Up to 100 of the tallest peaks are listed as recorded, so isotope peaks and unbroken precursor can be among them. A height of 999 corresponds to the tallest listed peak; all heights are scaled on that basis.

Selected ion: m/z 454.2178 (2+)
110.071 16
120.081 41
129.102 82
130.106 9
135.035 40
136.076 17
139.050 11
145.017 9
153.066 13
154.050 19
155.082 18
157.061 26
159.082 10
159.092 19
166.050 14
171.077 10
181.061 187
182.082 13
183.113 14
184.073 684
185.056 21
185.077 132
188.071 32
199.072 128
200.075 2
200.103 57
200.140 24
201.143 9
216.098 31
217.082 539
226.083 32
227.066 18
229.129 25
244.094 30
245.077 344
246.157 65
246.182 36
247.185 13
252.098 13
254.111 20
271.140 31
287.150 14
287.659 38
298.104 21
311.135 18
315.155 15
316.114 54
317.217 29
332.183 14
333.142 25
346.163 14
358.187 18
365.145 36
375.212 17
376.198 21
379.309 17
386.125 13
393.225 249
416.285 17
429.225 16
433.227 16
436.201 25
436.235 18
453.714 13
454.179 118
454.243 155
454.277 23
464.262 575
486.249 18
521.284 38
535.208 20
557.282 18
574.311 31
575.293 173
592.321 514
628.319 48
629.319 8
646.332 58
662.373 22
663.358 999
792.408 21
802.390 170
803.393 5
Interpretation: DEAQAFRA (firm)
Molecular formula: C38H58N12O14; Precursor mass error: +1.7 ppm; Matched intensity: 58%; Protein: Actin nucleation-promoting factor WAS (WAS, P42768); Residues: 132-139; Order taken from the database: R7-A8
Explained peaks: [(120.08, "Imm-F"), (200.10, "internal-AQ"), (217.08, "a2"), (227.07, "b2-H2O"), (229.13, "y2-NH3"), (245.08, "b2"), (246.16, "y2"), (271.14, "internal-AQA"), (298.10, "b3-H2O"), (316.11, "b3"), (332.18, "y6^2+"), (375.21, "y3-H2O"), (376.20, "y3-NH3"), (393.23, "y3"), (464.26, "y4"), (575.29, "y5-NH3"), (592.32, "y5"), (646.33, "y6-NH3"), (663.36, "y6"), (792.41, "y7")]

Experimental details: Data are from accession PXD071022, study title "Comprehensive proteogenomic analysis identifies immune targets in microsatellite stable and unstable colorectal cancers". The sample was prepared from Homo sapiens. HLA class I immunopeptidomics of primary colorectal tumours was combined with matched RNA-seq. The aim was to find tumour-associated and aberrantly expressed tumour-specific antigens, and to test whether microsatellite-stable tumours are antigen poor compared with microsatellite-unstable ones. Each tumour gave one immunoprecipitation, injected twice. Recorded for this sample: material: primary tumor tissue (large intestine); clinical group: colorectal adenocarcinoma; extract: HLA class I peptides (W6/32 immunoprecipitation). No protease step here; the peptides were measured undigested. MS instrument: Orbitrap Ascend.